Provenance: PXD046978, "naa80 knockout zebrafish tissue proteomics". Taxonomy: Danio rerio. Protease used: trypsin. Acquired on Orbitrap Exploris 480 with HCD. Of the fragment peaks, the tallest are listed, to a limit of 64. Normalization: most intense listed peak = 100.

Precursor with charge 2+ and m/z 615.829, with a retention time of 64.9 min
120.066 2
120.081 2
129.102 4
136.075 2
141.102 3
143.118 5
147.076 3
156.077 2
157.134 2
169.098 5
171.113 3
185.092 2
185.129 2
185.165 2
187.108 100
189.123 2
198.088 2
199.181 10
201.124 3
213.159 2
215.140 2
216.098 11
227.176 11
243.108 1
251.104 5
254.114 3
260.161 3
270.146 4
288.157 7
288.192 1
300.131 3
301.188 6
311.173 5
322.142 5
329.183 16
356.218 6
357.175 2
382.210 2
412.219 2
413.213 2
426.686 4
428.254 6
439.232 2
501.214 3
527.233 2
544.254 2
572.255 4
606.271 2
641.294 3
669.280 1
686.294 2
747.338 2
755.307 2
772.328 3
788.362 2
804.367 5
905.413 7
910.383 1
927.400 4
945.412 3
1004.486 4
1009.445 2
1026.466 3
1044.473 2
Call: ILVTGGGGYIGSH (prob. 0.95)
Modifications: none
Calculated monoisotopic mass: 1229.6404 Da
Cleavages seen: 8 of 12
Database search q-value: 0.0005
Source protein: UDP-glucose 4-epimerase (gale, F1Q5H4)
Position in protein: 5-17
Order not fixed by the main ion series: G6-Y9
Fragment matches:
156.077 → y1+
243.108 → y2+
300.131 → y3+
413.213 → y4+
747.338 → y8+
804.367 → y9+
905.413 → y10+
1004.486 → y11+
227.176 → b2+
199.181 → a2+
136.075 → immonium Y